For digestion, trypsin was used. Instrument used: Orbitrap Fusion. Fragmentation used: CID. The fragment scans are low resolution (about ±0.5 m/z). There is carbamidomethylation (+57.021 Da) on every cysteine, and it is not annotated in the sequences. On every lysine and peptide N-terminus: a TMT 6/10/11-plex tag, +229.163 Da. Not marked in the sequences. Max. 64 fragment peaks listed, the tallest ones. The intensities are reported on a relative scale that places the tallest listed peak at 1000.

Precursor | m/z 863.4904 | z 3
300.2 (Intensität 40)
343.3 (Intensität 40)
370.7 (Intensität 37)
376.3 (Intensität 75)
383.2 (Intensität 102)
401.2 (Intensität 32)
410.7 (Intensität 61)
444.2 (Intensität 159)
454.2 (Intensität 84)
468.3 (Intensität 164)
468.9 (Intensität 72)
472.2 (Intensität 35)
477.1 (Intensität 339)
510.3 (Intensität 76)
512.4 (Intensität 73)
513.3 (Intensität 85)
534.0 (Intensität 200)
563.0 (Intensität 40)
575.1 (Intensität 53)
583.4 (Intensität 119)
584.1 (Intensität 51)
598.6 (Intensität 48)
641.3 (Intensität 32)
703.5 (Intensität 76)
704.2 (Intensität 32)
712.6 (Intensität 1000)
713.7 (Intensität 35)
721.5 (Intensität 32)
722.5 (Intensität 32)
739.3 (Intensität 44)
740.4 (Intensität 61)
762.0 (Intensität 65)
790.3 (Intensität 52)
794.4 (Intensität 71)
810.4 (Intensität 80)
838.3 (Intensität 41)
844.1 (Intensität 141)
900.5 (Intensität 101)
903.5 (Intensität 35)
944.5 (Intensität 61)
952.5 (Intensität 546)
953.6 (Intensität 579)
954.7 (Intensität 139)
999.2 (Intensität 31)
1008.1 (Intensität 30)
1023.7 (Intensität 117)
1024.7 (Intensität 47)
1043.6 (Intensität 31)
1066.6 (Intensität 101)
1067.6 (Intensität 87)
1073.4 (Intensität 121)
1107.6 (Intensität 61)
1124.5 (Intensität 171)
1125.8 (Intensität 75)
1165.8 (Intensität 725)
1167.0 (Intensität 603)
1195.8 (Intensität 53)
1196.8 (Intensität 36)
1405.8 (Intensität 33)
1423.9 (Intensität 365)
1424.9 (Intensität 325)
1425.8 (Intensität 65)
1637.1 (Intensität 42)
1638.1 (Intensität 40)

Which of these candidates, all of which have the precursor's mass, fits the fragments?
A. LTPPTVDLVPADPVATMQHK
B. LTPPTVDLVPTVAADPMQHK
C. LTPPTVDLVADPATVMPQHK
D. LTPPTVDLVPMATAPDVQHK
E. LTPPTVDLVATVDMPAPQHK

Candidate D. Count of matched b and y ions: 17 for A, 15 for B, 15 for C, 25 for D and 16 for E.

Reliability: 0.99
Ion assignments:
b1 343.3
y1 376.3
b2 444.2
y6++ or b7++ 477.1
y7++ 512.4
y2 513.3
b8++ 534.0
y8++ 563.0
b9++ 583.4
y3 641.3
y11-H2O++ 703.5
y11++ 712.6
b5-H2O 721.5
b5 739.3
y4 740.4
y12++ 762.0
y6 952.5
b7 953.6
b7 iso1 954.7
y7 1023.7
b8 1066.6
y18++ 1073.4
y8 1124.5
b9 1165.8
b9 iso1 1167.0
y9 1195.8
y9 iso1 1196.8
y11 1423.9
y11 iso1 1424.9
b14 1637.1
b14 iso1 1638.1